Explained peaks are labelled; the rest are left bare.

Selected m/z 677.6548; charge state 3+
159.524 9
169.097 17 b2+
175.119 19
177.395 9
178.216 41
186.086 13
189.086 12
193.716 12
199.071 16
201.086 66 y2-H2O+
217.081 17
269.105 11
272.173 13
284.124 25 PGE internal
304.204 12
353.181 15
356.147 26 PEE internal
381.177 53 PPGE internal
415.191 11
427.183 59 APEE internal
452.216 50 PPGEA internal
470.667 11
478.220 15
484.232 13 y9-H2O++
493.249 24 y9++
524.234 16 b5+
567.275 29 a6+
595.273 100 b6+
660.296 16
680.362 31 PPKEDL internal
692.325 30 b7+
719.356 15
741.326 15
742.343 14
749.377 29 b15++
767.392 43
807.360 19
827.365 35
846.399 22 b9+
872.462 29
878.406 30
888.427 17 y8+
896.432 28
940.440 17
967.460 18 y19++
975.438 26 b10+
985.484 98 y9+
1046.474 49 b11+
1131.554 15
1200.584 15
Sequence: PAPEEAPPGEAPPKEDLSEA (99%)
Calculated mass: 2029.9480 Da | Explained intensity: 60% | Species: Homo sapiens | Precursor neutral mass: 2029.943 Da

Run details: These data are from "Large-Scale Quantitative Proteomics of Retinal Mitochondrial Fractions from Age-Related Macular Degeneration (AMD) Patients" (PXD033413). Organism of origin: Homo sapiens. Digestion enzyme: trypsin. The data come from Orbitrap Fusion Lumos.